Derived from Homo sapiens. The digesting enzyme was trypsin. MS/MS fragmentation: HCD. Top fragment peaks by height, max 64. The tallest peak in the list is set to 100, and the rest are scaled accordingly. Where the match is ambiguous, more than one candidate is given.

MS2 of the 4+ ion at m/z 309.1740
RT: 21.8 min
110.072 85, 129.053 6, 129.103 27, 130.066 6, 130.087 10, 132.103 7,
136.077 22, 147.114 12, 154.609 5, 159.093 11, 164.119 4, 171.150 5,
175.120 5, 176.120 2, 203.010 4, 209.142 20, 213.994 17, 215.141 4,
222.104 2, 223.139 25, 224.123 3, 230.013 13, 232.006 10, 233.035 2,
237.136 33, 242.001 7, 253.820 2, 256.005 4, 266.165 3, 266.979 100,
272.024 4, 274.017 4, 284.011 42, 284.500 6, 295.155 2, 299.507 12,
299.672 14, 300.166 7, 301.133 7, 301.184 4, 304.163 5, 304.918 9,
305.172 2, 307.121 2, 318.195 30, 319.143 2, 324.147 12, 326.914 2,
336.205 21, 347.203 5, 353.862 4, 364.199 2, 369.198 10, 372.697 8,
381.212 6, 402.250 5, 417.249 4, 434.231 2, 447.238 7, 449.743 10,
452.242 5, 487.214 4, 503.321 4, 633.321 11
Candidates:
1. HVVHKWHYK [99%]
Mods: none
Calculated monoisotopic mass: 1232.6567 Da
Precursor mass error: +8.2 ppm
Explained intensity: 51%
Source protein: THO complex subunit 2 (THOC2, Q8NI27)
Location: 1095-1103
Observed mass: 1232.667 Da
Order not fixed by the main ion series: H1-V2, H7-Y8
What each peak is: y1 (147.114), y3 (447.238), y3^2 (224.123), y4 (633.321), y5^2 (381.212), y6^2 (449.743), y6^3 (300.166), b2 (237.136), b3 (336.205), b5^2 (301.184), y1-H2O (129.103), y1-NH3 (130.087), y5-NH3^2 (372.697), b3-H2O (318.195), a2 (209.142), p-NH3^4 (304.918), internal HK (266.165), internal HY (301.133), internal WH (324.147), internal HKW (452.242), internal WHY (487.214), imm(H) (110.072), imm(Y) (136.077), imm(W) (159.093), p-NH3^4 M+1 (305.172)